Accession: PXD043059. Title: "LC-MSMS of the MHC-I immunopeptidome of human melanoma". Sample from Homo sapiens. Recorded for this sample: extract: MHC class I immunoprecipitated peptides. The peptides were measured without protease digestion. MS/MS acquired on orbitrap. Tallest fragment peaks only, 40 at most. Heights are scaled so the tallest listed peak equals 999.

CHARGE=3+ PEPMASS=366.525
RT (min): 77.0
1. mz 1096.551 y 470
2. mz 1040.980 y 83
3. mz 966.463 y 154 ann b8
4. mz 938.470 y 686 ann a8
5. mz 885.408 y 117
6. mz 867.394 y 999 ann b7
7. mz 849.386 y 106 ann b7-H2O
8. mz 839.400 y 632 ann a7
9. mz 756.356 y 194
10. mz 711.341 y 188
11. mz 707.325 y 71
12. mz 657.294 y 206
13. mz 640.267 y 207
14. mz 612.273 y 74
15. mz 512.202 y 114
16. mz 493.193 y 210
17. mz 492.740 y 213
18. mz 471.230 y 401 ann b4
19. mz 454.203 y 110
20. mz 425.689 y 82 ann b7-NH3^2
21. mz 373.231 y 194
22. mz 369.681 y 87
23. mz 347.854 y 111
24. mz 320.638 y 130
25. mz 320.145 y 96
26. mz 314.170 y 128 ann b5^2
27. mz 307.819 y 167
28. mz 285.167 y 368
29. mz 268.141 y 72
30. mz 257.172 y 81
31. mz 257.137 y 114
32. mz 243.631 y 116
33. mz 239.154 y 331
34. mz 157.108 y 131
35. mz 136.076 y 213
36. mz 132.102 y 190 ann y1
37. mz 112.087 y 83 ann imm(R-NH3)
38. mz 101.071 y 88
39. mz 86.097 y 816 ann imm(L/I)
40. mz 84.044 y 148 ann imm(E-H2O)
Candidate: EMLPRCHVL (probable)
PTMs: none
Share of listed intensity explained: 49%
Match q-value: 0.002
Protein match: X-linked interleukin-1 receptor accessory protein-like 2 (IL1RAPL2, Q9NP60)
Residues: 562-570